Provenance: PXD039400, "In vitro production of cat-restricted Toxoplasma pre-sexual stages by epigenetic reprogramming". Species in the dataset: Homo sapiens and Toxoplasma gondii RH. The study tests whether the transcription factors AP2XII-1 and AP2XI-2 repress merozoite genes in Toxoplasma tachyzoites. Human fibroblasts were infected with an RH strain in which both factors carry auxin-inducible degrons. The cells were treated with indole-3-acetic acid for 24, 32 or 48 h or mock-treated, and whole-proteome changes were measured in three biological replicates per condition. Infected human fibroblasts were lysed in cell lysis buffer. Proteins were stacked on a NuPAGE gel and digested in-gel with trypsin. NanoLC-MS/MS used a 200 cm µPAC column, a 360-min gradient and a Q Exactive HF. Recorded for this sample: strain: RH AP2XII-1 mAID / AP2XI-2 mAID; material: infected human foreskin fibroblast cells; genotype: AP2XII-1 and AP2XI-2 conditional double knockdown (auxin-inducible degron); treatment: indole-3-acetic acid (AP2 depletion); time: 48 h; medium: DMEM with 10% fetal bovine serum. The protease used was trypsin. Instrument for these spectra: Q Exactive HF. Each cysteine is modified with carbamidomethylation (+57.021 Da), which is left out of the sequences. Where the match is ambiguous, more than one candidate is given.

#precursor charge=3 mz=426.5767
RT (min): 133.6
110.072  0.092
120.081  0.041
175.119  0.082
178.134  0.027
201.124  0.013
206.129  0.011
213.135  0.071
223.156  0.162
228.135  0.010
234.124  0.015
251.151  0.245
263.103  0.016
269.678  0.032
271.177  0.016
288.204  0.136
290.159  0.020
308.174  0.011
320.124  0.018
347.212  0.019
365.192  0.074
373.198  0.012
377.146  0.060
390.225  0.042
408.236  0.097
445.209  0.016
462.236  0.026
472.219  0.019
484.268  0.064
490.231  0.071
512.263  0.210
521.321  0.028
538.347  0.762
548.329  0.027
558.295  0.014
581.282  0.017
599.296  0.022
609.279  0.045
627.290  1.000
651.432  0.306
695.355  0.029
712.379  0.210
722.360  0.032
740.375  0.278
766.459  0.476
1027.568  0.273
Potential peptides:
1. HLGGFDIIHLR (0.99)
PTMs: none
Theoretical neutral mass: 1276.7040 Da
Intensity explained: 93%
Species: Toxoplasma gondii
Order taken from the database: H1-L2
Assignments:
| m/z | ion |
|---|---|
| 627.290 | b6 |
| 538.347 | y4 |
| 766.459 | y6 |
| 651.432 | y5 |
| 740.375 | b7 |
| 1027.568 | y9 |
| 251.151 | b2 |
| 512.263 | b5 |
| 712.379 | a7 |
| 223.156 | a2 |
| 288.204 | y2 |
| 408.236 | y3-17 |
| 110.072 | immonium H |
| 175.119 | y1 |
| 365.192 | b4 |
| 213.135 | y3(2+) |
| 484.268 | a5 |
| 377.146 | int GGFD |
| 609.279 | b6-18 |
| 120.081 | immonium F |
| 722.360 | b7-18 |
| 269.678 | y4(2+) |
| 521.321 | y4-17 |
| 599.296 | a6 |
| 290.159 | b3-18 |
| 320.124 | int GFD |
| 263.103 | int FD |
| 271.177 | y2-17 |
| 308.174 | b3 |
| 228.135 | int LGG |